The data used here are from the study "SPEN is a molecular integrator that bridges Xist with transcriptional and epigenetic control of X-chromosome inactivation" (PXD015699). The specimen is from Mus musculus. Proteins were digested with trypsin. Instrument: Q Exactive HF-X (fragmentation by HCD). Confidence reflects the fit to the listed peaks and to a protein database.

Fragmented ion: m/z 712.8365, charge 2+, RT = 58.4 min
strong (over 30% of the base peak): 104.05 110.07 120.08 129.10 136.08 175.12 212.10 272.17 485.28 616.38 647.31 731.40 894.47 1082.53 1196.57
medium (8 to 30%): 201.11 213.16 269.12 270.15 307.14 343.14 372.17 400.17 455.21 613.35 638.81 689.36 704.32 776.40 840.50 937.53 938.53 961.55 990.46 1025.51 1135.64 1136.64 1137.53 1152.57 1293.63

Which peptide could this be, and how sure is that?
MPNGMYDGSALIR (99%)

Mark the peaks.
175.12 [y1] | 616.38 [y6] | 731.40 [y7] | 894.47 [y8] | 1025.51 [y9] | 1082.53 [y10] | 1196.57 [y11] | 1293.63 [y12] | 647.31 [y12^2] | 343.14 [b3] | 400.17 [b4] | 638.81 [y12-17^2] | 201.11 [a2] | 372.17 [a4] | 704.32 [precursor-17^2] | 212.10 [int PN] | 269.12 [int PNG] | 104.05 [imm(M)] | 136.08 [imm(Y)]

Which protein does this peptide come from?
Chromodomain-helicase-DNA-binding protein 4 (Chd4, Q6PDQ2), residues 1028 to 1040.

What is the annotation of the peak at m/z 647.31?
m/z 647.31 is assigned as y12^2, that is, the last 12 residues (PNGMYDGSALIR), charge 2+.

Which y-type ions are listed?
y1, y6, y7, y8, y9, y10, y11 and y12.

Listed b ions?
b3 and b4.